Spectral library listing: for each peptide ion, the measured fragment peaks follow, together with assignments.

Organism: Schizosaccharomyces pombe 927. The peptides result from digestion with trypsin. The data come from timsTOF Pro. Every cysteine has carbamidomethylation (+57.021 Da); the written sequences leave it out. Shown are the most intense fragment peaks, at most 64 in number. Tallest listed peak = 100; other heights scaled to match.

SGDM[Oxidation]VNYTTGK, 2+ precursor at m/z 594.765
245.088 14
246.041 9
247.109 11
260.084 19 b3
260.103 8
305.180 15 y3
311.107 9
317.173 9
343.122 12
348.085 13
349.144 11
358.249 9
379.121 11
381.726 12
391.181 11
406.233 42 y4
407.131 8
411.238 8
428.212 12
430.181 10
434.588 11
435.190 10
441.216 14
442.195 17 b5-CH4SO
453.621 10
460.216 10
480.171 10
489.224 11
510.236 15
516.711 10
519.246 8
520.191 10
521.233 22
521.700 11
523.237 9
530.104 10
538.291 8
541.266 14
554.254 16
556.683 9
566.227 10
569.294 29 y5
575.790 12
586.271 9
586.290 9
616.274 9
631.220 8
640.330 9
658.279 14
666.312 13 y6-NH3
683.341 77 y6
684.318 11
694.301 15
694.350 8
696.267 11
702.211 12
702.415 9
759.314 11
782.410 100 y7
825.335 8
877.401 8
903.382 9
939.441 10
1124.527 58
Confidence: 99%

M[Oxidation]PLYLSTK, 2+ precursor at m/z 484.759
207.110 11
259.116 8
261.156 13
316.731 9
336.197 14
341.139 8
349.151 18
353.215 10
361.147 9
374.205 18 PLY internal
377.146 10
379.164 9
384.191 12
385.152 19
391.200 12
408.221 30
409.268 8
413.194 9
418.703 7
430.166 8
431.234 8
434.732 8
437.256 12
446.261 8
448.275 36 y4
457.246 33 b4-CH4SO
468.229 19
488.215 19
492.209 11
497.224 12
497.277 7
498.280 8
505.237 9
522.263 34
528.202 10
554.295 8
556.314 8
559.247 15
570.325 26 b5-CH4SO
574.327 7 PLYLS internal
576.292 7
593.304 54
594.326 8
611.249 8
611.340 100 y5
612.367 9
629.370 21
639.349 10
657.353 36
680.390 17
703.368 11
708.356 7
724.424 44 y6
734.416 9
739.344 12
740.394 10
756.369 81
758.406 18 b7-CH4SO
776.450 8
803.464 13 y7-H2O
821.472 40 y7
822.503 9
868.436 14
904.509 38
Confidence: 99%

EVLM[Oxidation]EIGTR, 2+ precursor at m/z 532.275
201.123 11 a2
211.111 7 b2-H2O
276.136 8
289.080 8
296.090 7
324.191 12 b3-H2O
326.171 11
332.205 8
333.185 38 y3
333.196 21
374.125 12
381.226 8
393.150 11
423.199 7
430.188 9
446.168 8
446.272 29 y4
452.748 10
456.206 15
465.203 8
466.244 42
473.233 19
473.250 10
482.763 8
483.218 13
489.231 19 b4
491.259 9
496.772 10
501.233 29
501.763 9
506.307 13
528.265 8
536.269 11
557.305 16 y5-H2O
565.308 40
575.316 100 y5
585.294 8
600.300 17
602.272 9
610.283 8
620.297 10
624.309 7
625.314 8
631.327 15
658.352 71 y6-CH4SO
694.349 28
694.375 15
699.375 9
704.361 9
722.332 16
722.351 62 y6
722.381 11
726.408 15
731.427 8
755.401 12
771.438 80 y7-CH4SO
773.462 12
788.455 35
835.432 57 y7
845.476 96
863.429 10
880.434 23
881.435 25
982.528 13
Confidence: 99%